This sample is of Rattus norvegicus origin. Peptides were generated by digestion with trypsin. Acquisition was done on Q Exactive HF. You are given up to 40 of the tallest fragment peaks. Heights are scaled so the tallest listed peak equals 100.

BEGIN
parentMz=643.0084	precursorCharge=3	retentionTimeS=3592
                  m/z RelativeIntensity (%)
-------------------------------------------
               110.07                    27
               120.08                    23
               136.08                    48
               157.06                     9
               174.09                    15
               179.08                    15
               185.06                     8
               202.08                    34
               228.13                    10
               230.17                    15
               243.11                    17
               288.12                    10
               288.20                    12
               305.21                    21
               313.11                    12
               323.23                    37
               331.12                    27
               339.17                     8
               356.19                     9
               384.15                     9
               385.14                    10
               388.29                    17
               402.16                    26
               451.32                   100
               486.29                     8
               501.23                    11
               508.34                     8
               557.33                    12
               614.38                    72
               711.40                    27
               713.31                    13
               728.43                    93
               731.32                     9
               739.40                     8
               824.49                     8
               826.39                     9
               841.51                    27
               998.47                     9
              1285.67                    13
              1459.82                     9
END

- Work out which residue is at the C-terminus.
  K = lysine.

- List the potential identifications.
    NSEAVETLNQLNYK(+304.21) (99%)

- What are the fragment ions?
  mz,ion
136.08,imm Y
174.09,a(2)
185.06,b(2)-NH3
202.08,b(2)
228.13,LN internal
243.11,NQ internal
288.12,SEA internal
305.21,whole tag
313.11,b(3)-H2O
331.12,b(3)
356.19,LNQ internal
384.15,b(4)-H2O
385.14,b(4)-NH3
402.16,b(4)
451.32,y(1)
501.23,b(5)
614.38,y(2)
711.40,y(3)-NH3
713.31,b(7)-H2O
728.43,y(3)
731.32,b(7)
824.49,y(4)-NH3
826.39,b(8)-H2O
841.51,y(4)

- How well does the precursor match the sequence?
  Computed m/z 643.0079, giving +0.8 ppm error.

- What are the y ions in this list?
  y1, y2, y3 and y4.